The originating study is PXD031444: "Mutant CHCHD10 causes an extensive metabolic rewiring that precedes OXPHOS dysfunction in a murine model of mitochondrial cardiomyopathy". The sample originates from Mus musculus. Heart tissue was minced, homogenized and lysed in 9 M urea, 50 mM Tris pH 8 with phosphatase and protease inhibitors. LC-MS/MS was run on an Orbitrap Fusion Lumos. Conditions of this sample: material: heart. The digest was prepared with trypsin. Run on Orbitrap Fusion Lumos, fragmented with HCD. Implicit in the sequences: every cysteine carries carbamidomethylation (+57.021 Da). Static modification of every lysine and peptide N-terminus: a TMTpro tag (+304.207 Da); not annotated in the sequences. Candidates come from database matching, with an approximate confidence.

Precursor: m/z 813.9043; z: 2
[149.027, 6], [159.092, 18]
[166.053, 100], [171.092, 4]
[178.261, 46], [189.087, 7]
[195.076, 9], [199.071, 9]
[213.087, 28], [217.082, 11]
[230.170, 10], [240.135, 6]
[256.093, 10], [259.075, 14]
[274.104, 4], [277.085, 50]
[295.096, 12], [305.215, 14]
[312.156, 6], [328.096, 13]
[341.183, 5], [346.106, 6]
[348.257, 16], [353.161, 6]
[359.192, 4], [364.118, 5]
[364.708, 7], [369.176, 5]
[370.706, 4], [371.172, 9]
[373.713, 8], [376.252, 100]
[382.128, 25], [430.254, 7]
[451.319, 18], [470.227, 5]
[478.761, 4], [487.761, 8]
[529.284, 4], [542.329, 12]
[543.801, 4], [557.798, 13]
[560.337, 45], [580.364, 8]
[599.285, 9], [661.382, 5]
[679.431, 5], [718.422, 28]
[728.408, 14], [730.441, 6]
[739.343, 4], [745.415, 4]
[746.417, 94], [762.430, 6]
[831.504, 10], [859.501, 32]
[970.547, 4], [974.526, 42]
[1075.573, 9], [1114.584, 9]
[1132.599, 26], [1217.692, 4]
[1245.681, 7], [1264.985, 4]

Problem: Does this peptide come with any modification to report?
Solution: Yes, this peptide carries oxidation on M12.

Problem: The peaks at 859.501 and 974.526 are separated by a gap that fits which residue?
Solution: The match is aspartate (D): gap 115.025, residue mass 115.027.

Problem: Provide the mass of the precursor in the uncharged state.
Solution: The value is 1625.794 Da, the product of (m/z − 1.00728) and 2.

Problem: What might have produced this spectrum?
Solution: APSWIDTGLSEM[+15.9949], firm

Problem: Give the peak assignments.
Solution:
* 159.092 = imm(W)
* 166.053 = y1+
* 189.087 = internal DT-CO
* 199.071 = internal DT-H2O
* 217.082 = internal DT
* 256.093 = internal DTG-H2O
* 274.104 = internal DTG
* 277.085 = y2-H2O+
* 295.096 = y2+
* 305.215 = tag ion
* 348.257 = a1+
* 353.161 = internal PSW-H2O
* 359.192 = internal TGLS
* 364.118 = y3-H2O+
* 371.172 = internal PSW
* 376.252 = b1+
* 382.128 = y3+
* 542.329 = b3-H2O+
* 560.337 = b3+
* 599.285 = internal PSWID
* 718.422 = a4+
* 728.408 = b4-H2O+
* 746.417 = b4+
* 831.504 = a5+
* 859.501 = b5+
* 974.526 = b6+
* 1075.573 = b7+
* 1114.584 = b8-H2O+
* 1132.599 = b8+
* 1217.692 = a9+
* 1245.681 = b9+

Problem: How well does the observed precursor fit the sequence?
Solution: Theoretical m/z 813.9039; mass error +0.5 ppm.

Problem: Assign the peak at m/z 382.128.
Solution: Ion: y3+. m/z: 382.128. Corresponds to the last 3 residues (SEM), charge 1+.

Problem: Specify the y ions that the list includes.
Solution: y1, y2 and y3.

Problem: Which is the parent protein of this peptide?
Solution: Alpha-crystallin B chain (Cryab, P23927), residues 57 to 68.